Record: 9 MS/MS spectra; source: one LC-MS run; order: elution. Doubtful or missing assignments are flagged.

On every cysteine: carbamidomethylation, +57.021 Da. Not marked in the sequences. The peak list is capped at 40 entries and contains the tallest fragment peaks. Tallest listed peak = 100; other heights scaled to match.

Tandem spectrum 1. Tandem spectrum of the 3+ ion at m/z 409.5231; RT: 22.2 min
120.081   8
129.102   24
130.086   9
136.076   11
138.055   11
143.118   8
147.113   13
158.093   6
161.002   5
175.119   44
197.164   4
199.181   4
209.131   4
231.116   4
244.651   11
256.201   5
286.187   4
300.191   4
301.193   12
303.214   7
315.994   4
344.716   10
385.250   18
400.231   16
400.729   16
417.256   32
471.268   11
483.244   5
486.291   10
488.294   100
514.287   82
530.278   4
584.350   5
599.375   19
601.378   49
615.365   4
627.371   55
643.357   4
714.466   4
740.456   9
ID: AMTYHEM(ox)SIK
Confidence: uncertain, 50%
Lower-ranked matches: AM(ox)TYHEMSIK (outside chance, 5%)
The peaks do not settle the modification site.
Identified fragments, taking the likeliest candidate:
y1: 147.11
y1-H2O: 129.10
y1-NH3: 130.09
imm Y: 136.08

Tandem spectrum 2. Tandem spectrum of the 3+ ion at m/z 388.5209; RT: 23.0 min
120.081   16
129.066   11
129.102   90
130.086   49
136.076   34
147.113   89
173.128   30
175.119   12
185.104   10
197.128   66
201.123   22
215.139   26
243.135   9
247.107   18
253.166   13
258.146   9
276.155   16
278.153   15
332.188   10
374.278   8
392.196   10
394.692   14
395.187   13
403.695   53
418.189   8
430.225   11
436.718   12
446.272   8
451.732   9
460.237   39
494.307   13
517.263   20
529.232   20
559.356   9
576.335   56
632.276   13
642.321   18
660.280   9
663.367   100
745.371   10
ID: QYGSYDRFK
Confidence: probable, 90%
Theoretical neutral mass: 1162.5407 Da
Backbone bonds with an ion: 2 of 8
Identified fragments:
y1: 147.11
y7++: 436.72
y1-H2O: 129.10
y1-NH3: 130.09
imm F: 120.08
imm Y: 136.08

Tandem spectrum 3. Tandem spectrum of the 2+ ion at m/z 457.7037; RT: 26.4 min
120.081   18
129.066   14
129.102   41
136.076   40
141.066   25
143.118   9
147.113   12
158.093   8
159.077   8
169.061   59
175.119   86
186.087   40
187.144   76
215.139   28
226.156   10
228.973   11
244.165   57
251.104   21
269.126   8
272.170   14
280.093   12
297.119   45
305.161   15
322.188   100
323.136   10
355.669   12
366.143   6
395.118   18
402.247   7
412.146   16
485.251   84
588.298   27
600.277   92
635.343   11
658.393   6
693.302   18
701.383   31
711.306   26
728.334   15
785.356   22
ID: EGQDYFR
Confidence: secure, 99%
Theoretical neutral mass: 913.3930 Da
Backbone bonds with an ion: 6 of 6
Identified fragments:
y1: 175.12
y2: 322.19
y3: 485.25
y4: 600.28
y5: 728.33
y6: 785.36
y1-NH3: 158.09
y2-NH3: 305.16
y5-NH3: 711.31
y5-H2O++: 355.67
b2-H2O: 169.06
b3-H2O: 297.12
b4-H2O: 412.15
a2: 159.08
GQ internal: 186.09
imm F: 120.08
imm Y: 136.08

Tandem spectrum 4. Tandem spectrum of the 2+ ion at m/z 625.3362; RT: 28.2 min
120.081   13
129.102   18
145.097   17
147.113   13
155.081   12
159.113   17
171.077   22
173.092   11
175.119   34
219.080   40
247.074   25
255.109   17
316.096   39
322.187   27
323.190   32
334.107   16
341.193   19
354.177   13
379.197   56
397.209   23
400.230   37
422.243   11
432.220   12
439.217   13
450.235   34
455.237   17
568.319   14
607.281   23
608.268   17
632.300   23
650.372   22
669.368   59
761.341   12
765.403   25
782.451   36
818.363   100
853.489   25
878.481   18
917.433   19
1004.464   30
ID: NGTVIDHIPAGR
Confidence: secure, 99%
Theoretical neutral mass: 1248.6575 Da
Backbone bonds with an ion: 6 of 11
Identified fragments:
y1: 175.12
y4: 400.23
y6: 650.37
y7: 765.40
y8: 878.48
y11++: 568.32
b3-H2O: 255.11
b4-H2O: 354.18

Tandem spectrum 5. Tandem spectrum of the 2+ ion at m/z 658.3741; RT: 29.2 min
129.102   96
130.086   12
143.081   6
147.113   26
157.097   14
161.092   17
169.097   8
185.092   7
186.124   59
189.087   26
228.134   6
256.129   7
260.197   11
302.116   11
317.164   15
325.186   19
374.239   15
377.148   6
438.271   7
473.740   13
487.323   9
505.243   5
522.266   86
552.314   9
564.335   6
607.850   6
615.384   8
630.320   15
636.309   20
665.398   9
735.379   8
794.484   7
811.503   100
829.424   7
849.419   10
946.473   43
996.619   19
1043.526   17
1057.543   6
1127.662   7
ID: TSMGKPVQINLK
Confidence: secure, 99%
Theoretical neutral mass: 1314.7330 Da
Backbone bonds with an ion: 10 of 11
Identified fragments:
y1: 147.11
y2: 260.20
y3: 374.24
y4: 487.32
y5: 615.38
y7: 811.50
y9: 996.62
y10: 1127.66
y10++: 564.34
y11++: 607.85
b2: 189.09
b4: 377.15
b5: 505.24
b8: 829.42
y1-H2O: 129.10
y1-NH3: 130.09
y7-NH3: 794.48
b3-H2O: 302.12
a2: 161.09
MGK internal: 317.16
PVQ internal: 325.19
PVQI internal: 438.27
PVQIN internal: 552.31
PVQINL internal: 665.40
Likely interfering peptide: VSSPPNVGGGFGNK (2+, m/z 658.83): y5 522.27, y7 636.31, y8 735.38, y9 849.42, y10 946.47, y11 1043.53

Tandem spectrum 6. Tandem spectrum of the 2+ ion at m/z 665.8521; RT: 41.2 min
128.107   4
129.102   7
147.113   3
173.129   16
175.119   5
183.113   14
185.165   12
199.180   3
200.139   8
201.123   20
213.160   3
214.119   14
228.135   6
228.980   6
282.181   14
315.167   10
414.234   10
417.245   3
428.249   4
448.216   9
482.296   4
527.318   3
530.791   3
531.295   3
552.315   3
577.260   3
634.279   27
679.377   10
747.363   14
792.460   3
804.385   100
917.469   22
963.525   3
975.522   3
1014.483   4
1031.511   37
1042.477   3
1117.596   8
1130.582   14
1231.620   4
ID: VTVNIGLGESGER
Confidence: secure, 99%
Theoretical neutral mass: 1329.6888 Da
Backbone bonds with an ion: 10 of 12
Identified fragments:
y1: 175.12
y4: 448.22
y5: 577.26
y6: 634.28
y7: 747.36
y8: 804.39
y9: 917.47
y10: 1031.51
y11: 1130.58
y12: 1231.62
b2: 201.12
b4: 414.23
b5: 527.32
y10-NH3: 1014.48
b2-H2O: 183.11
b3-H2O: 282.18
a2: 173.13
NI-CO internal: 200.14
VN internal: 214.12
NI internal: 228.14
TVN internal: 315.17
TVNI internal: 428.25

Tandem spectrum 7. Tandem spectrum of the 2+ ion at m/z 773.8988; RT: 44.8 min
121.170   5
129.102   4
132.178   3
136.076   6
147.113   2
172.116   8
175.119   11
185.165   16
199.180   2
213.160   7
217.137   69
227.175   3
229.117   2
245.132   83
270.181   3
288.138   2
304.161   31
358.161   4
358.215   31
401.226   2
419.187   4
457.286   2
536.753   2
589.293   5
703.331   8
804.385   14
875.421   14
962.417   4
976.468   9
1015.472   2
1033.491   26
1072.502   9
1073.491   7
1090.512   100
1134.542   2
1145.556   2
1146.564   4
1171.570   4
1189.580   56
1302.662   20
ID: MIIVGGTATNGIDER
Confidence: secure, 99%
Theoretical neutral mass: 1545.7821 Da
Backbone bonds with an ion: 12 of 14
Identified fragments:
y1: 175.12
y2: 304.16
y3: 419.19
y5: 589.29
y6: 703.33
y7: 804.39
y8: 875.42
y9: 976.47
y10: 1033.49
y11: 1090.51
y12: 1189.58
y13: 1302.66
b2: 245.13
b3: 358.22
b4: 457.29
y10-H2O: 1015.47
y11-H2O: 1072.50
y11-NH3: 1073.49
y11-H2O++: 536.75
y12-H2O: 1171.57
a2: 217.14
IV-CO internal: 185.17
II-CO internal: 199.18
IV internal: 213.16
II internal: 227.18
ID internal: 229.12
IVG internal: 270.18
IDE internal: 358.16

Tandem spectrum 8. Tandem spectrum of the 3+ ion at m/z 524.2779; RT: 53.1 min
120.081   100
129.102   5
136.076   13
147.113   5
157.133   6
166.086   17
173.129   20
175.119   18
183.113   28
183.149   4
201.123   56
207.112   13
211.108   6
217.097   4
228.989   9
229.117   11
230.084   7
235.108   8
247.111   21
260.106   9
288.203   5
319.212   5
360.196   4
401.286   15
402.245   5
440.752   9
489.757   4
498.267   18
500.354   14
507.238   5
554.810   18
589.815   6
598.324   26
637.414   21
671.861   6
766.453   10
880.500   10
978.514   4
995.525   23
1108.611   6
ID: EVFSLDNEHVLLR
Confidence: secure, 99%
Theoretical neutral mass: 1569.8151 Da
Backbone bonds with an ion: 11 of 12
Identified fragments:
y1: 175.12
y2: 288.20
y3: 401.29
y4: 500.35
y5: 637.41
y5++: 319.21
y6: 766.45
y7: 880.50
y7++: 440.75
y8: 995.53
y8++: 498.27
y9: 1108.61
y9++: 554.81
y10++: 598.32
y11++: 671.86
b2: 229.12
y8-NH3++: 489.76
y10-NH3++: 589.82
b2-H2O: 211.11
a2: 201.12
FS-CO internal: 207.11
FS-H2O internal: 217.10
FS internal: 235.11
imm F: 120.08

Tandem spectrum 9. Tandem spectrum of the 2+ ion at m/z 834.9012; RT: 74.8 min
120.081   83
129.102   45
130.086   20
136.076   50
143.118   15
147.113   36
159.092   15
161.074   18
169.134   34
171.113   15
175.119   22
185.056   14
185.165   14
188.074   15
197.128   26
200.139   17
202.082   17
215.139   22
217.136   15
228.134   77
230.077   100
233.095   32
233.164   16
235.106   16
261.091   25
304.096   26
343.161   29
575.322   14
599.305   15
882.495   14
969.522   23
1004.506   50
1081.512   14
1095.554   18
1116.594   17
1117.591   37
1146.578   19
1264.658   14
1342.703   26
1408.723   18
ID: MEGSFISNLDEWIK
Confidence: probable, 90%
Theoretical neutral mass: 1667.7865 Da
Backbone bonds with an ion: 6 of 13
Identified fragments:
y1: 147.11
y4: 575.32
y8: 1004.51
y9: 1117.59
y10: 1264.66
y12: 1408.72
b2: 261.09
y1-H2O: 129.10
y1-NH3: 130.09
a2: 233.10
NLD internal: 343.16
imm F: 120.08
imm W: 159.09

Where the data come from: Experimental condition: organism: Metallosphaera javensis and Candidatus Micrarchaeota ARM-1; material: whole cells; treatment: co-culture with symbiont ARM-1. Protease for the digest: trypsin. Fragmentation by HCD; spectra measured on Orbitrap Exploris 480.